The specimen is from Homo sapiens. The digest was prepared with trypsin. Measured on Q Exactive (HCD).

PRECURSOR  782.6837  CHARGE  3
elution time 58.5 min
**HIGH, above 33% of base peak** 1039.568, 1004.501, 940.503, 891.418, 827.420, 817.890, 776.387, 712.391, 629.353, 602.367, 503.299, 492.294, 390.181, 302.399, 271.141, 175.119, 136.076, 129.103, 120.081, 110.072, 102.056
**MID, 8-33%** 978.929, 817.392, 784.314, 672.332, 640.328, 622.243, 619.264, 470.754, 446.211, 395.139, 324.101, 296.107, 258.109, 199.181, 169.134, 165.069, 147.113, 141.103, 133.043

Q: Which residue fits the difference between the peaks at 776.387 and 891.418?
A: Gap: 115.031 | Match: aspartate (D) | Residue mass: 115.027

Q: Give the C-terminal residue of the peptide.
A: R (arginine).

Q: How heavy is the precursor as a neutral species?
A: In daltons, 2345.029, from (m/z − 1.00728) × 3.

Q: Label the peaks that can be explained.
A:
* 175.119 = y1 +R
* 492.294 = y4 +GFL
* 629.353 = y5 +H
* 776.387 = y6 +M[+15.9949]
* 891.418 = y7 +D
* 446.211 = y7^2
* 1004.501 = y8 +L
* 817.392 = y14^2
* 978.929 = y16^2 +C[+57.0215]Y
* 390.181 = b2 +M[+15.9949]K[+114.0429]
* 784.314 = b5 +C[+57.0215]YA
* 622.243 = b9^2
* 712.391 = y6-64
* 827.420 = y7-64
* 940.503 = y8-64
* 1039.568 = y9-64
* 672.332 = y11-17^2
* 258.109 = int(QE)
* 296.107 = int(C[+57.0215]Y-28)
* 324.101 = int(C[+57.0215]Y)
* 395.139 = int(C[+57.0215]YA)
* 102.056 = imm(E)
* 110.072 = imm(H)
* 120.081 = imm(F)
* 133.043 = imm(C(cam))
* 136.076 = imm(Y)
* 817.890 = y14^2+i

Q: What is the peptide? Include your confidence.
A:
  M[+15.9949]K[+114.0429]C[+57.0215]YASDQEVLDM[+15.9949]HGFLR (0.99)

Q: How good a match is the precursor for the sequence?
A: The calculated m/z equals 782.6819; accordingly, the error equals +2.3 ppm.

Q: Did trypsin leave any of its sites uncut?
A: None.

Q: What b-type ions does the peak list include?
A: b2, b5 and b9.